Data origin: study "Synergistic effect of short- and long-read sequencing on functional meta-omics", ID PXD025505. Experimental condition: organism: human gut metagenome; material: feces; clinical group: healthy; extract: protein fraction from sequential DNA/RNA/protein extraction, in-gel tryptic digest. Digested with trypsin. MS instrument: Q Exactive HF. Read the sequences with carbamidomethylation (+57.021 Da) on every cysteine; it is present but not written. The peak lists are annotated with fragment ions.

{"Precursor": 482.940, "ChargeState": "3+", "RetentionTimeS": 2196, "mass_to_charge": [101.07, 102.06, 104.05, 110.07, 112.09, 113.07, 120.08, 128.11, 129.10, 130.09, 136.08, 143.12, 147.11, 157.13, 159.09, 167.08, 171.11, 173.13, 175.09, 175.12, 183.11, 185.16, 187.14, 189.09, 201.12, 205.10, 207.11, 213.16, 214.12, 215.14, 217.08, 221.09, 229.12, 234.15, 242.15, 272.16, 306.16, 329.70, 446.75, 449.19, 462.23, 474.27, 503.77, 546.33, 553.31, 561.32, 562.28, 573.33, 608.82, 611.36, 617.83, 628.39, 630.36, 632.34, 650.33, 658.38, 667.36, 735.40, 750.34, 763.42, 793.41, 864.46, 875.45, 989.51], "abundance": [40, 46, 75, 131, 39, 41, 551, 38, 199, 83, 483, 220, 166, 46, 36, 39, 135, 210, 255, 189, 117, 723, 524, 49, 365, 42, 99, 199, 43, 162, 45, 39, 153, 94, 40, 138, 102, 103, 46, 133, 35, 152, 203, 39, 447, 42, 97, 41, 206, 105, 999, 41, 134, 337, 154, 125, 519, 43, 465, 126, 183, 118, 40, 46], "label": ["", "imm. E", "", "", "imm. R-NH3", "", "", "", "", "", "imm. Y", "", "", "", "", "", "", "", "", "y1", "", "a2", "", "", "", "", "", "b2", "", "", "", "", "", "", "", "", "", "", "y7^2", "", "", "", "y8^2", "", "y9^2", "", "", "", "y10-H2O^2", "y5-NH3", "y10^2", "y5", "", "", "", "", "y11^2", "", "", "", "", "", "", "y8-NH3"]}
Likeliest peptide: IVEVNTYTVRPR [near certain, 99%]
Formula: C64H107N19O19; Bonds covered: 7 of 11; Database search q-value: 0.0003; Observed mass: 1445.798 Da; Order not shown by the fragments: T6-Y7, T8-P11